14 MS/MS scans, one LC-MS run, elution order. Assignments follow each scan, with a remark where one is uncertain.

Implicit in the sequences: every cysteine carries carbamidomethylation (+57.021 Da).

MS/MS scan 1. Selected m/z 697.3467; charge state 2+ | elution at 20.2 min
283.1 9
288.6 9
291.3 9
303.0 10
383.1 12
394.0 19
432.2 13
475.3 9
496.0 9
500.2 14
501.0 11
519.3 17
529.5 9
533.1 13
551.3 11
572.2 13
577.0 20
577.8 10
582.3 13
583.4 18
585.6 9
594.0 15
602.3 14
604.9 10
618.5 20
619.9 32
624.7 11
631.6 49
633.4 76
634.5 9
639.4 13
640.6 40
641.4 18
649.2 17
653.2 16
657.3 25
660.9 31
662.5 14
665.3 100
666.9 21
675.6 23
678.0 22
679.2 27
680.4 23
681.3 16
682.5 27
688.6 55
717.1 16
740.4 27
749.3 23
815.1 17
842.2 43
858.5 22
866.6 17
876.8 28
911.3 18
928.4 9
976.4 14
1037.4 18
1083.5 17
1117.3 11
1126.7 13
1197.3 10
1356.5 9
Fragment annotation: nothing assigned
Suggested sequence: no reliable match

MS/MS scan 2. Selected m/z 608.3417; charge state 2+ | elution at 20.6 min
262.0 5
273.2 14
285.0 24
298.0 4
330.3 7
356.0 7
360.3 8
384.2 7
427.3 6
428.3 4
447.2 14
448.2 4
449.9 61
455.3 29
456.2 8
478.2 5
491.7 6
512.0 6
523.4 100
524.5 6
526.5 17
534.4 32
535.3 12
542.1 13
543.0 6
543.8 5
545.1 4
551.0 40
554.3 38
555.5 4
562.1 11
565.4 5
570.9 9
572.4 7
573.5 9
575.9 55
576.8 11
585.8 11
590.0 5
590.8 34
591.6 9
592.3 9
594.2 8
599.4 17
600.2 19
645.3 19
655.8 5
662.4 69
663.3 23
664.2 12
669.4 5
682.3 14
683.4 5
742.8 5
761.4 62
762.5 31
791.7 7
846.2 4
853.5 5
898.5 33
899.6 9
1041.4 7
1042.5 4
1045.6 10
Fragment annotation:
ion	m/z
y(3) +GKR	360.3
y(4) +S	447.2
y(5) +S	534.4
y(6) +Q	662.4
y(7) +V	761.4
y(8) +H	898.5
y(8)++	449.9
y(9) +F	1045.6
y(9)++	523.4
b(4)	455.3
b(5) +V	554.3
b(6) +Q	682.3
b(10)	1041.4
y(6)-NH3	645.3
a(4)	427.3
prec-H2O++	599.4
y(4) M+1	448.2
b(4) M+1	456.2
y(5) M+1	535.3
b(5) M+1	555.5
y(6) M+1	663.3
b(6) M+1	683.4
y(7) M+1	762.5
y(8) M+1	899.6
b(10) M+1	1042.5
Suggested sequence: AVFHVQSSGKR
P(correct): 0.99
Calculated monoisotopic mass: 1214.6520 Da
Share of listed intensity explained: 59%
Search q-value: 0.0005
Order not shown by the fragments: A1-V2, G9-K10

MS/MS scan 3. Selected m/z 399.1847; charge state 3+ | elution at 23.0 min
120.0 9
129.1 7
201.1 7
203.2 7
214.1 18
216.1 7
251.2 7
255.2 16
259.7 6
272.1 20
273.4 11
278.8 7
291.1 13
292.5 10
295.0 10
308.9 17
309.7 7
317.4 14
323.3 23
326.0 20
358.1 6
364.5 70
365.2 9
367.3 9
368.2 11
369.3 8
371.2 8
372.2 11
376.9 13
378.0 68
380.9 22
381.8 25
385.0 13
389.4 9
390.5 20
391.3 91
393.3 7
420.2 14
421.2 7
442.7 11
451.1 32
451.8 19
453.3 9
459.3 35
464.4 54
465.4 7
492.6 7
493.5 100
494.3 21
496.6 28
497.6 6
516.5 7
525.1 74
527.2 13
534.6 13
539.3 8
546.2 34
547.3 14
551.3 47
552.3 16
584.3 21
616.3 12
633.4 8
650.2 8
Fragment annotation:
ion	m/z
y(3) +SGK	291.1
y(4) +E	420.2
y(5) +M	551.3
y(6) +V	650.2
y(6)++	326.0
y(8)++ +NH	451.1
b(2) +FM(+15.99)	295.0
b(4) +NH	546.2
b(5)++ +V	323.3
b(7)++ +ME	453.3
b(8)++ +S	496.6
y(1)-H2O	129.1
y(9)++ or b(9)++	525.1
prec-H2O+++	393.3
imm F	120.0
b(4) M+1	547.3
y(5) M+1	552.3
Suggested sequence: FM(+15.99)NHVMESGK
P(correct): 0.99
Calculated monoisotopic mass: 1194.5162 Da
Share of listed intensity explained: 29%
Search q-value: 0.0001
Order not shown by the fragments: F1-M2, N3-H4, G9-K10

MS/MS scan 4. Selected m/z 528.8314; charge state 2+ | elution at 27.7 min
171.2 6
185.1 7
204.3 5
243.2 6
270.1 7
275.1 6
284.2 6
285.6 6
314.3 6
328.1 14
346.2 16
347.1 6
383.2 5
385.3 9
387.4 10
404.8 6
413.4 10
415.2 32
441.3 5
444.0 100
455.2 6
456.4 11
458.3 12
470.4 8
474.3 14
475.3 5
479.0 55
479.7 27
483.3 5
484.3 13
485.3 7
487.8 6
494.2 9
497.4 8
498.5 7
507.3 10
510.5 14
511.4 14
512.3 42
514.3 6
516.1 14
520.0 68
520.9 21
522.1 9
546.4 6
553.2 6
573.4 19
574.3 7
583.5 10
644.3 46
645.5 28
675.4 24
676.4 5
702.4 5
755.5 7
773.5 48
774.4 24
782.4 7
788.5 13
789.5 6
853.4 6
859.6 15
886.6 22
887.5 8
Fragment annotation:
ion	m/z
y(2) +GK	204.3
y(3) +A	275.1
y(4) +A	346.2
y(5) +K	474.3
y(6) +V	573.4
y(7) +A	644.3
y(8) +E	773.5
y(8)++	387.4
y(9) +I	886.6
y(9)++	444.0
b(2) +VA	171.2
b(3) +I	284.2
b(4) +E	413.4
b(5) +A	484.3
b(6) +V	583.5
b(8) +KA	782.4
y(4)-H2O	328.1
y(8)-H2O	755.5
a(4)	385.3
prec-H2O++	520.0
y(5) M+1	475.3
y(6) M+1	574.3
y(8) M+1	774.4
y(9) M+1	887.5
Suggested sequence: VAIEAVKAAGK
P(correct): 0.99
Calculated monoisotopic mass: 1055.6339 Da
Share of listed intensity explained: 49%
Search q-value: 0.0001
Order not shown by the fragments: V1-A2, G10-K11

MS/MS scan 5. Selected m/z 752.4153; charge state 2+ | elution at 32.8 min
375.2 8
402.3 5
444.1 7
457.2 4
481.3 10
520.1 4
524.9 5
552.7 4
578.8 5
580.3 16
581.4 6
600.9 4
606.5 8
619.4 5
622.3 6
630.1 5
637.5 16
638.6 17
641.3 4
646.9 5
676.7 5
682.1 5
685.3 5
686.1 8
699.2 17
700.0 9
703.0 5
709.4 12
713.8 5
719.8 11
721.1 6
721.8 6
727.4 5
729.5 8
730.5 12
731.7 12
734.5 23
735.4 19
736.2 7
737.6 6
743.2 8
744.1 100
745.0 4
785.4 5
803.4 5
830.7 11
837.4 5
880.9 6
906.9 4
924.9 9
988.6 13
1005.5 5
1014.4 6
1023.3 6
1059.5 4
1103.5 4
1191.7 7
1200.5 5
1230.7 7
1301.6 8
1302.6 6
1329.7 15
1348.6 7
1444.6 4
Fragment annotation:
ion	m/z
y(3) +QVR	402.3
y(7)	837.4
y(11)	1191.7
b(5)	481.3
b(6) +V	580.3
b(8) +SY	830.7
b(10) +TG	988.6
b(12) +NQ	1230.7
b(13) +V	1329.7
y(9)-H2O	1005.5
b(6) M+1	581.4
Suggested sequence: RGVPAVSYTGNQVR
P(correct): 0.99
Calculated monoisotopic mass: 1502.7954 Da
Share of listed intensity explained: 17%
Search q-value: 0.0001
Order not shown by the fragments: R1-V3, P4-A5, T9-G10

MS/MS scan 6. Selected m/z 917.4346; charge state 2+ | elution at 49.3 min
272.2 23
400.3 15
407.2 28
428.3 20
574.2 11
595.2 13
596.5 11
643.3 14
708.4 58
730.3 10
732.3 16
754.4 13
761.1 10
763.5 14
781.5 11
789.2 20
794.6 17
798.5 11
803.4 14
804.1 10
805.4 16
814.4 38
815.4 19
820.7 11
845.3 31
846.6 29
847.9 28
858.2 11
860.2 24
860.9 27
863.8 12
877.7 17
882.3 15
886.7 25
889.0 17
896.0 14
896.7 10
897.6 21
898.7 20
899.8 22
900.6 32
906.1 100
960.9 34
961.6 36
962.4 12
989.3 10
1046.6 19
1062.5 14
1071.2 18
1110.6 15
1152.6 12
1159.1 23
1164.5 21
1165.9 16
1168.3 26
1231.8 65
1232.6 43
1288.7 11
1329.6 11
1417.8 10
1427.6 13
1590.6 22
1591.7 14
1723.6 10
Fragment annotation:
ion	m/z
y(6)	730.3
y(7) +D	845.3
y(11)	1288.7
b(7)	789.2
b(8) +A	860.2
b(9) +E	989.3
a(7)	761.1
Suggested sequence: ELESSENAEDQLLNDK
P(correct): 0.70
Alternative assignments: DM(+15.99)GDPTQKFEYVYPK [0.05]; something unlisted [0.25]
The fragments do not clearly separate these candidates.

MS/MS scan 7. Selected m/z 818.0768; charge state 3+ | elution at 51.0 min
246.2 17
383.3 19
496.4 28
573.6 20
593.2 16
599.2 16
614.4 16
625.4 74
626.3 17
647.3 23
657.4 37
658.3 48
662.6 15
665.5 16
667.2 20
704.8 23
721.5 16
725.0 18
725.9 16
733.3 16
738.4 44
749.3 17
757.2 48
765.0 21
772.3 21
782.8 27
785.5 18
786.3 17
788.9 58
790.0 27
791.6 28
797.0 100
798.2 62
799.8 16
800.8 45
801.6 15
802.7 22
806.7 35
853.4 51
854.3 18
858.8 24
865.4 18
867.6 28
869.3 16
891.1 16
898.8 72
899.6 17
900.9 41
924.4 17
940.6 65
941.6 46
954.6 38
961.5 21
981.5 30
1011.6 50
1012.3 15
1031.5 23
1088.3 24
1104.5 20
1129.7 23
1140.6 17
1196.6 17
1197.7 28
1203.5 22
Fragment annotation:
ion	m/z
y(2) +AR	246.2
y(3) +H	383.3
y(4) +I	496.4
y(5) +E	625.4
y(6) +I	738.4
y(7) +D	853.4
y(8) +S	940.6
y(9) +A	1011.6
y(11) +GQ	1196.6
y(11)++	599.2
y(14)++ +GFQ	765.0
y(17)++ +PLG	898.8
b(7)	867.6
b(8) +G	924.4
b(9) +G	981.5
b(14)++	757.2
b(15)++ +S	800.8
b(15)-H2O++	791.6
b(5) or b(12)++	657.4
b(13)++ or y(6)-NH3	721.5
y(5) M+1	626.3
y(7) M+1	854.3
y(8) M+1	941.6
Suggested sequence: M(+15.99)MIHQPLGGFQGQASDIEIHAR
P(correct): 0.50
Alternative assignments: MM(+15.99)IHQPLGGFQGQASDIEIHAR [0.45]
The peaks do not settle the modification site.

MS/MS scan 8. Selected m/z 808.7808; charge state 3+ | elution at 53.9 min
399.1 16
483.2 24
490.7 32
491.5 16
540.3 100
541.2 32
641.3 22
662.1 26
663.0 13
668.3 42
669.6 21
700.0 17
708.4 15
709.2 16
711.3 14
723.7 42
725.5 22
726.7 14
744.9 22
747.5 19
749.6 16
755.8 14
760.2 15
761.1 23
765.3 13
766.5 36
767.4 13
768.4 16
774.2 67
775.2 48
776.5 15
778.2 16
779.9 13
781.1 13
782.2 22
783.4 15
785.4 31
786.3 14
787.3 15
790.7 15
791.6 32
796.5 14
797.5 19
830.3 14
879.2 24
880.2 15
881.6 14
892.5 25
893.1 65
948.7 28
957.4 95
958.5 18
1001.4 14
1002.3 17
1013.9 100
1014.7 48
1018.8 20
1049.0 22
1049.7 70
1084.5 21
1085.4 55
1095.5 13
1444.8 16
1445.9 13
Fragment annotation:
ion	m/z
y(5)	483.2
y(6) +G	540.3
y(7) +K	668.3
y(9) +NV	881.6
y(10)++ +V	490.7
y(11) +D	1095.5
y(13)++ +NL	662.1
y(17)++	892.5
y(19)++ +LE	1013.9
y(21)+++ +AA	723.7
y(22)+++ +Q	766.5
y(23)+++ +G	785.4
b(5)	399.1
b(7) +LE	641.3
b(14)	1444.8
b(17)++ +VNV	879.2
b(8)-NH3	787.3
y(18)++ or b(10)-NH3	957.4
y(20)++ or b(21)++	1049.0
y(21)++ or b(11)-H2O	1084.5
y(6) M+1	541.2
b(14) M+1	1445.9
Suggested sequence: AGQAALEYGLKNLDVNVKGPGPGR
P(correct): 0.99
Calculated monoisotopic mass: 2423.2921 Da
Share of listed intensity explained: 44%
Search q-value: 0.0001
Order not shown by the fragments: L6-E7, Y8-K11, N12-L13, N16-V17, P20-R24

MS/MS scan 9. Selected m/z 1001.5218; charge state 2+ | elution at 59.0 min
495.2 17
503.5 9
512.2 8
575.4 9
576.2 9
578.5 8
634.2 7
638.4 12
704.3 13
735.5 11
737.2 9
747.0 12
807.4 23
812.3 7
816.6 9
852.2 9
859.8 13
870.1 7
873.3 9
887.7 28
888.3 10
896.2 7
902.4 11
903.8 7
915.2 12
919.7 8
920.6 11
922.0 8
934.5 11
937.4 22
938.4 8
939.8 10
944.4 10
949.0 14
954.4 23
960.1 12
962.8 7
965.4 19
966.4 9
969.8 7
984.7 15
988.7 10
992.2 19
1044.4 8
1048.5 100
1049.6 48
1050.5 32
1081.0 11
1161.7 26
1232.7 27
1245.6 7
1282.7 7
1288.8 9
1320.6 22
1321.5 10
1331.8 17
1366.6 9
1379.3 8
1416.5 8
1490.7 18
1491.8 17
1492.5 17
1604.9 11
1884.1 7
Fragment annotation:
ion	m/z
y(5)	575.4
y(6) +E	704.3
y(10)	1048.5
y(11) +L	1161.7
y(12) +A	1232.7
y(15) +GNS	1490.7
b(5)	512.2
b(5)-NH3	495.2
y(10) M+1	1049.6
y(15) M+1	1491.8
Suggested sequence: INGNIGNSALGSSIEEEVAK
P(correct): 0.90
Calculated monoisotopic mass: 2001.0015 Da
Share of listed intensity explained: 31%
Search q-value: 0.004
Order not shown by the fragments: I1-I5, G6-S8, G11-I14, E16-K20

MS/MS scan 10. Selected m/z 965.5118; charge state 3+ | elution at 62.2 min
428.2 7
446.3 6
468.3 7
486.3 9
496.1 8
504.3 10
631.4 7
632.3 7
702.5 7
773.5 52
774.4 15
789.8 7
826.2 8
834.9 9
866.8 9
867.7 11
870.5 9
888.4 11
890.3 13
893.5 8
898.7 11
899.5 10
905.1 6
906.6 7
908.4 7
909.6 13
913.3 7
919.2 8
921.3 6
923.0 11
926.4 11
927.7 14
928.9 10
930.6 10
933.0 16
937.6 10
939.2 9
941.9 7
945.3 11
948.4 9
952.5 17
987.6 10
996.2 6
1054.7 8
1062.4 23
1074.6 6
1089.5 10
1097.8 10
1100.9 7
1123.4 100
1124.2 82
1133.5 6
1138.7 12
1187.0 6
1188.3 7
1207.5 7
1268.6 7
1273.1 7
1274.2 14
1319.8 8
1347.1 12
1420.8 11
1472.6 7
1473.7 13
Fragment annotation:
ion	m/z
y(4)	446.3
y(6) +GQ	631.4
y(7) +A	702.5
y(8) +A	773.5
y(9) +D	888.4
y(10) +V	987.6
y(19)++	1074.6
y(20)++ +P	1123.4
y(21)++ +K	1187.0
y(23)++ +TA	1273.1
y(24)++ +F	1347.1
b(15)++	905.1
y(4)-H2O	428.2
y(9)-H2O	870.5
b(5)-H2O	504.3
b(6)-H2O	632.3
y(8) M+1	774.4
Suggested sequence: TTFTAKPETVQRDWFVVDAAGQTLGR
P(correct): 0.99
Calculated monoisotopic mass: 2893.4723 Da
Share of listed intensity explained: 35%
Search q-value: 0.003
Order not shown by the fragments: T4-A5, E8-F15, G21-Q22, T23-R26

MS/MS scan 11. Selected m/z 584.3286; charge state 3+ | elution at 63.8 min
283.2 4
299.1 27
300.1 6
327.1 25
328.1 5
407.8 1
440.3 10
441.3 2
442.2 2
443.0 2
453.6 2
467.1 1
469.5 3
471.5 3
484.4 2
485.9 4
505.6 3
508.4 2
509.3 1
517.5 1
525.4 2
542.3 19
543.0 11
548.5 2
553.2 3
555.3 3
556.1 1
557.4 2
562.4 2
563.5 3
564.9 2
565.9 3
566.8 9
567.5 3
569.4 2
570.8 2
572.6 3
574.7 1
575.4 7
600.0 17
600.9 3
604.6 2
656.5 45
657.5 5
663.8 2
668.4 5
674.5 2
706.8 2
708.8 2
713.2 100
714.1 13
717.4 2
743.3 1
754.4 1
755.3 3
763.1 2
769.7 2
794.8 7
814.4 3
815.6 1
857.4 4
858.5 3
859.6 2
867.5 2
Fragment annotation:
ion	m/z
y(7)	814.4
y(8)++ +R	485.9
y(9)++ +L	542.3
y(10)++ +D	600.0
y(11)++ +L	656.5
y(12)++ +I	713.2
b(2) +YY	327.1
b(3) +I	440.3
b(4) +L	553.2
b(5) +D	668.4
b(7)++ +LR	469.5
a(2)	299.1
b(3) M+1	441.3
y(7) M+1	815.6
Suggested sequence: YYILDLRPENSLVR
P(correct): 0.95
Calculated monoisotopic mass: 1749.9414 Da
Share of listed intensity explained: 63%
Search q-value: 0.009
Order not shown by the fragments: P8-R14

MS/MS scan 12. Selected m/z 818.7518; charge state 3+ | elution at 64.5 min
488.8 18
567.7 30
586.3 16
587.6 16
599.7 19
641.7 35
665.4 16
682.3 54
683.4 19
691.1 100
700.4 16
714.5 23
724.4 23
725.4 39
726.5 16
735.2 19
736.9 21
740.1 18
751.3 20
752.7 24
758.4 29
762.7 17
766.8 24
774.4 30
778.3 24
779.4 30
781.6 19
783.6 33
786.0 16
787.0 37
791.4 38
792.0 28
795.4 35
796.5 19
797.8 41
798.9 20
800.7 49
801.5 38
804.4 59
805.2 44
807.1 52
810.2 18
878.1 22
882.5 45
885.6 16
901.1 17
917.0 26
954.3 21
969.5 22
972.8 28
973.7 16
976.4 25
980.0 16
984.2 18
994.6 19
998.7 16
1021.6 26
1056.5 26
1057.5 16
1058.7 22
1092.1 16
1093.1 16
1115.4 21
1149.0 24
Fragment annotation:
ion	m/z
y(5)	682.3
y(6) +I	795.4
y(7) +S	882.5
y(8) +S	969.5
y(9) +S	1056.5
y(14)++	786.0
b(6)	586.3
b(7) +N	700.4
b(16)++	787.0
y(5)-NH3	665.4
b(14)-H2O++	691.1
y(16)++ or b(18)-H2O++	878.1
y(9) M+1	1057.5
Suggested sequence: LNTVASNIANAETVSSSIDQTYR
P(correct): 0.90
Calculated monoisotopic mass: 2453.2034 Da
Share of listed intensity explained: 25%
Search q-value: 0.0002
Order not shown by the fragments: L1-S6, I8-A9, N10-V14, D19-R23

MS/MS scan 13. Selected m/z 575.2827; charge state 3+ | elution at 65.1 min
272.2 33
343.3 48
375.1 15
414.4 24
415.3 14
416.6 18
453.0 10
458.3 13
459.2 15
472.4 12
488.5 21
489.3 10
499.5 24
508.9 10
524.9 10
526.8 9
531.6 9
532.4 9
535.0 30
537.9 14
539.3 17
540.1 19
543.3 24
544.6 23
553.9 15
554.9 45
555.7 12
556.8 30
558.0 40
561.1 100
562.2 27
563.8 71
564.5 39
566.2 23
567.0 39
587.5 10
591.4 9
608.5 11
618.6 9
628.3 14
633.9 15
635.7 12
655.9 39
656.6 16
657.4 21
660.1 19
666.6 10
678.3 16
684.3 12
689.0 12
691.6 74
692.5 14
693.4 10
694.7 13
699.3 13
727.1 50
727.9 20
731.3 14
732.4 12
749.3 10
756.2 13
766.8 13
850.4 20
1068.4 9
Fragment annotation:
ion	m/z
y(2) +PR	272.2
y(3) +A	343.3
y(4) +A	414.4
y(5) +E	543.3
y(13)++	689.0
b(6)	678.3
b(8) +TA	850.4
b(9)++ +F	499.5
b(10) +A	1068.4
b(10)++	535.0
b(11)++ +L	591.4
b(12)++ +E	655.9
b(13)++ +A	691.6
b(14)++ +A	727.1
Suggested sequence: M(+15.99)AECGITAFALEAAPR
P(correct): 0.95
Calculated monoisotopic mass: 1722.8069 Da
Share of listed intensity explained: 30%
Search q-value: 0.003
Order not shown by the fragments: M1-E3, C4-I6, T7-A8, P15-R16

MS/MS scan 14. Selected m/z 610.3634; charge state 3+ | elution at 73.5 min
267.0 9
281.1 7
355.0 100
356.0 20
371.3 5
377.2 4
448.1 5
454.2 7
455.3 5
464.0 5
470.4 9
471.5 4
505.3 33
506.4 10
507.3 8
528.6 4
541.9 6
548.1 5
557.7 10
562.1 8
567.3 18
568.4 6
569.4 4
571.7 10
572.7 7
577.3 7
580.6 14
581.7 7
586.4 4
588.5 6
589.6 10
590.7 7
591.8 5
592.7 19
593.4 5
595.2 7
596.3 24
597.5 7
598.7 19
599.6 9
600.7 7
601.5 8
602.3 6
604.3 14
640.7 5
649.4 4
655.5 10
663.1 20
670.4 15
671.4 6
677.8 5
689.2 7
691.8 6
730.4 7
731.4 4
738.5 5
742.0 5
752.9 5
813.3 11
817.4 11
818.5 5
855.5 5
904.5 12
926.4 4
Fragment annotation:
ion	m/z
y(3) +TTR	377.2
y(4) +A	448.1
y(5) +G	505.3
y(6) +V	604.3
y(11)++	580.6
b(6)	670.4
b(12)++	663.1
b(6) M+1	671.4
Suggested sequence: SIKLDLPPFTLVGATTR
P(correct): 0.90
Calculated monoisotopic mass: 1828.0458 Da
Share of listed intensity explained: 17%
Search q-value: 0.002
Order not shown by the fragments: S1-L6, P7-L11, T15-R17

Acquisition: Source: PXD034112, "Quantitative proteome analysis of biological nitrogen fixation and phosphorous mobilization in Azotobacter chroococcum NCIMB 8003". Experimental condition: organism: Azotobacter chroococcum; strain: NCIMB 8003; material: cells. Digestion was done with trypsin. Mass spectrometer Orbitrap Fusion, fragmentation CID. MS2 resolution: low (0.5 m/z tolerance).